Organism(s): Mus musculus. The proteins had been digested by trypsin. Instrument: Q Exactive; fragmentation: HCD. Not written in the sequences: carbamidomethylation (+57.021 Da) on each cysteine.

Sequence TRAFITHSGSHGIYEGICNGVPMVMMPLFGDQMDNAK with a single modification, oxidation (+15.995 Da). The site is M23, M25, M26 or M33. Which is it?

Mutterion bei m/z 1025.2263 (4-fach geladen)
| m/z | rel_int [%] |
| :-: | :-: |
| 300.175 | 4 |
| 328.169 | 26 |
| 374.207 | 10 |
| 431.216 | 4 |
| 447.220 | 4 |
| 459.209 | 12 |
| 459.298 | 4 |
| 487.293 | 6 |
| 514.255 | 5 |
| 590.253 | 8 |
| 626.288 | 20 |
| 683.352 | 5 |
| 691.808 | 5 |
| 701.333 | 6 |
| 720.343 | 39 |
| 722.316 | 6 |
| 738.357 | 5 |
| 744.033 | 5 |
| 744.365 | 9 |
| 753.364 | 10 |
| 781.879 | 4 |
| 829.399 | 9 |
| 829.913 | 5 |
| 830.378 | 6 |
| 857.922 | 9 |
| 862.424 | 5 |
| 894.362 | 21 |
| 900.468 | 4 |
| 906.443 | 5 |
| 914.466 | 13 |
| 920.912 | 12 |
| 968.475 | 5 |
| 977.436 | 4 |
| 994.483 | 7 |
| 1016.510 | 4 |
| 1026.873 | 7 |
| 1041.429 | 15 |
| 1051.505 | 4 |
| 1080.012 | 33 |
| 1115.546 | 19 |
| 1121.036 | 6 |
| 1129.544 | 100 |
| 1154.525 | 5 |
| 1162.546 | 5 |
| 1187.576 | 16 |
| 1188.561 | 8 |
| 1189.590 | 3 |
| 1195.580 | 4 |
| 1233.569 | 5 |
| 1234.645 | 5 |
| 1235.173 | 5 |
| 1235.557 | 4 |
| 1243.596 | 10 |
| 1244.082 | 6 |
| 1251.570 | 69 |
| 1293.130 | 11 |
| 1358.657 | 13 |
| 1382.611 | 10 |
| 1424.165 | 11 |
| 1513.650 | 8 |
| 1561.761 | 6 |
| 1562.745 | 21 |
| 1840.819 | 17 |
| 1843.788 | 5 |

The site of modification is M33; the peptide is TRAFITHSGSHGIYEGICNGVPMVMMPLFGDQM[Oxidation]DNAK. Supporting ion data: y11++ at 626.288, y8+ at 894.362 and y11+ at 1251.570. Fit: M33, not M26. The evidence from y11++ at 626.288, y8+ at 894.362 and y11+ at 1251.570 fits M33 and not M25. Ion evidence (y11++ at 626.288, y8+ at 894.362 and y9+ at 1041.429) fits M33, not M23.

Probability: 99%
Peak assignments: 328.169 = internal VPM | 447.220 = y4+ | 459.209 = internal PMVM | 590.253 = internal PMVMM | 626.288 = y11++ | 683.352 = b13++ | 691.808 = y12++ | 701.333 = b19+++ | 720.343 = b20+++ | 722.316 = y6+ | 753.364 = b21+++ | 829.399 = b15++ | 857.922 = b16++ | 862.424 = b24+++ | 894.362 = y8+ | 920.912 = y16++ | 977.436 = y9-CH4SO+ | 994.483 = b18++ | 1041.429 = y9+ | 1051.505 = b19++ | 1080.012 = b20++ | 1121.036 = b21-NH3++ | 1129.544 = b21++ | 1154.525 = y10+ | 1187.576 = y11-CH4SO+ | 1233.569 = y11-H2O+ | 1243.596 = b23++ | 1251.570 = y11+ | 1293.130 = b24++ | 1358.657 = b25++ | 1382.611 = y12+ | 1424.165 = b26++ | 1513.650 = y13+ | 1840.819 = y16+